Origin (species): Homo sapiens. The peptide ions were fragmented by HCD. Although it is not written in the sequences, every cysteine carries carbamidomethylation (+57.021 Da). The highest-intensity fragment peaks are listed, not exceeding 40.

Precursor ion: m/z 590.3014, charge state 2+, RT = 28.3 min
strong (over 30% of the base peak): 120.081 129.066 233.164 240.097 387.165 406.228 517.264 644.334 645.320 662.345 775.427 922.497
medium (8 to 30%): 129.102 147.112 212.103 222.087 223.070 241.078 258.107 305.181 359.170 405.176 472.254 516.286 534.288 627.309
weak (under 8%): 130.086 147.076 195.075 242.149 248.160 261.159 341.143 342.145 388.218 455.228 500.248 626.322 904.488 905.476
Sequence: Q[+0.9840]QFIQQTGTK (confidence 0.90); QQ[+0.9840]FIQQTGTK (confidence 0.10)
Elemental formula: C51H82N14O18; Intensity explained: 81%; Backbone bonds with an ion: 8 of 9; From protein: Ras association domain-containing protein 8 (RASSF8, Q8NHQ8); Residues: 350-359; Protein's organism: Homo sapiens; Measured neutral mass: 1178.588 Da; Stretches of unproven order: Q1-Q2
What each peak is (first sequence):
* 120.081 = Imm-F
* 129.102 = y1-H2O
* 130.086 = y1-NH3
* 147.112 = y1
* 233.164 = int. FI-CO
* 240.097 = b2-H2O
* 241.078 = b2-NH3
* 242.149 = int. IQ
* 248.160 = y2
* 258.107 = b2
* 261.159 = int. FI
* 305.181 = y3
* 387.165 = b3-H2O
* 388.218 = y7++
* 405.176 = b3
* 406.228 = y4
* 500.248 = b4-H2O
* 517.264 = y5-NH3
* 534.288 = y5
* 644.334 = y6-H2O
* 645.320 = y6-NH3
* 662.345 = y6
* 775.427 = y7
* 904.488 = y8-H2O
* 905.476 = y8-NH3
* 922.497 = y8